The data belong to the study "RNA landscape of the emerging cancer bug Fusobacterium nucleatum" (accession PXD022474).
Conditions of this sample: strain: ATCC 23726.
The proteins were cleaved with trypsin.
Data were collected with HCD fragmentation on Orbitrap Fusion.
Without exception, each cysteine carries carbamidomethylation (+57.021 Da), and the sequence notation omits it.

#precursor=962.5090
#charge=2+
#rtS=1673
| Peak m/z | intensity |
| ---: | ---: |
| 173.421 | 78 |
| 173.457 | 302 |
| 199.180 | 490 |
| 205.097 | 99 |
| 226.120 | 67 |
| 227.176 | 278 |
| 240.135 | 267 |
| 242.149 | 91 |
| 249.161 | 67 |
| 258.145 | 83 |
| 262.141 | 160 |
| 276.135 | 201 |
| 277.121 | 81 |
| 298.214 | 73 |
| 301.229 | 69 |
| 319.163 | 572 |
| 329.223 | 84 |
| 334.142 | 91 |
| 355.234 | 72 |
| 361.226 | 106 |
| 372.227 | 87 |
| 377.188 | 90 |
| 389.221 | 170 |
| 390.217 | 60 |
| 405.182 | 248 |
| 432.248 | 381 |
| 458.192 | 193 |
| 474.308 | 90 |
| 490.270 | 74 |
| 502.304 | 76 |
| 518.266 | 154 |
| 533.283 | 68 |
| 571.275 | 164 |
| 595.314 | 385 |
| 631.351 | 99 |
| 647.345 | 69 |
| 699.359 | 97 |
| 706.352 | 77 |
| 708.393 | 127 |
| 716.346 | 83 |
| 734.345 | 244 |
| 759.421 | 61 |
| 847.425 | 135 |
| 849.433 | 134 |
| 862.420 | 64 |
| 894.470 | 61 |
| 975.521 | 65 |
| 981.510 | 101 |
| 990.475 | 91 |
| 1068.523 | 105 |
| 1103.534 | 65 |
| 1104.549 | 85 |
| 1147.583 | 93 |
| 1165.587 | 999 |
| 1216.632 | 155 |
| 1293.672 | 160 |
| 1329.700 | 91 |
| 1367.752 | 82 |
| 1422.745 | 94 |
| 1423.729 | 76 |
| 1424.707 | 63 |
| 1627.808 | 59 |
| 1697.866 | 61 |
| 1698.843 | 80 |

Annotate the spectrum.
262.141 → y2
319.163 → y3
432.248 → y4
595.314 → y5
708.393 → y6
894.470 → y8
981.510 → y9
1068.523 → y10
1165.587 → y11
1293.672 → y12
647.345 → y12 2+
1422.745 → y13
1697.866 → y16
849.433 → y16 2+
227.176 → b2
298.214 → b3
355.234 → b4
502.304 → b5
631.351 → b6
1216.632 → b12
1329.700 → b13
1147.583 → y11-H2O
199.180 → a2
474.308 → a5
205.097 → GF internal
240.135 → EK-H2O internal
242.149 → IAG internal
258.145 → EK internal
276.135 → AGF internal
277.121 → FE internal
334.142 → GFE internal
389.221 → IAGF internal
405.182 → AGFE internal
458.192 → PSSGE internal
571.275 → PSSGEI internal

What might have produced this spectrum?
LIAGFEKPSSGEIYIGDK 99%

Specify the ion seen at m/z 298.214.
The signal at m/z 298.214 is annotated b3: the first 3 residues (LIA), charge 1+.